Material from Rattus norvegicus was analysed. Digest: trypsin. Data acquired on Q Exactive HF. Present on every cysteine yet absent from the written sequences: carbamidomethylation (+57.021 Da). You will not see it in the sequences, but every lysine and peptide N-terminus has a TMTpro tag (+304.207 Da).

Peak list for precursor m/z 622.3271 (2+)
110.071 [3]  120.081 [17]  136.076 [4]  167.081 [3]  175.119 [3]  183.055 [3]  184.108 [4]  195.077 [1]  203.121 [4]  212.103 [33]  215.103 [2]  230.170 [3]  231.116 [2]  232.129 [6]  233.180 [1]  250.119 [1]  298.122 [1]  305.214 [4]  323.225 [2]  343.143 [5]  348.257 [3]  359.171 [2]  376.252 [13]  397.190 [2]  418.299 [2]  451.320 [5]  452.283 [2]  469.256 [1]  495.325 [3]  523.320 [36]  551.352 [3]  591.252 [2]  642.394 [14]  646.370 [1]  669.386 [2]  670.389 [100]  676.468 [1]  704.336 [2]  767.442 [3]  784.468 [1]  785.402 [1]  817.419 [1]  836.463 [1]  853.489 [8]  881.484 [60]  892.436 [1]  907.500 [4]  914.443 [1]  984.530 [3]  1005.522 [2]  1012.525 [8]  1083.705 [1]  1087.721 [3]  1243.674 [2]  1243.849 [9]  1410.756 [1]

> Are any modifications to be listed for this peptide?
Modifications to report: none.

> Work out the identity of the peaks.
232.13 = y(2) +VN, 376.25 = b(1) +A, 523.32 = b(2) +F, 670.39 = b(3) +F, 767.44 = b(4) +P, 881.48 = b(5) +N, 1012.53 = b(6) +M, 215.10 = y(2)-NH3, 348.26 = a(1), 495.33 = a(2), 642.39 = a(3), 853.49 = a(5), 984.53 = a(6), 184.11 = PN-CO internal, 203.12 = MV-CO internal, 212.10 = PN internal, 231.12 = MV internal, 343.14 = PNM internal, 359.17 = FPN internal, 120.08 = Imm-F, 305.21 = cleaved tag

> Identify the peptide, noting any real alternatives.
AFFPNMVN, probability 0.98